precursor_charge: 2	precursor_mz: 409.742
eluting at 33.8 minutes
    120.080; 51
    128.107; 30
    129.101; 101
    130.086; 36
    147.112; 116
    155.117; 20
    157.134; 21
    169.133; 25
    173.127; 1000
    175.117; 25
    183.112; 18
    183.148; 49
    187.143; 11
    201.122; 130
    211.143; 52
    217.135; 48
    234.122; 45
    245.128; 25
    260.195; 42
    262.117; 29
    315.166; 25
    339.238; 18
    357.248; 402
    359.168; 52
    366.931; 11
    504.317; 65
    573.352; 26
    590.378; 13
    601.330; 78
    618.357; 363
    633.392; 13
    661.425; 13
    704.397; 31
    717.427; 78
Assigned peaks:
y1 147.112
y2 260.195
y3 357.248
y4 504.317
y5 618.357
y6 717.427
b2 201.122
b3 315.166
y1-H2O 129.101
y1-NH3 130.086
y3-H2O 339.238
y5-NH3 601.330
b2-H2O 183.112
a2 173.127
int. PL-CO 183.148
int. PL 211.143
int. NF-CO 234.122
int. FP 245.128
int. NF 262.117
int. NFP 359.168
imm. F 120.080
First choice: TVNFPLK - confident, 99%
Modifications: none; Explained intensity: 91%; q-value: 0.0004; Protein: Ubiquitin carboxyl-terminal hydrolase cyk-3 (cyk-3, Q8WT44); Residues whose order the peaks leave open: none

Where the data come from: Source organism: Caenorhabditis elegans. Digestion enzyme: trypsin. MS2 spectra: HCD, acquired on Orbitrap Exploris 480.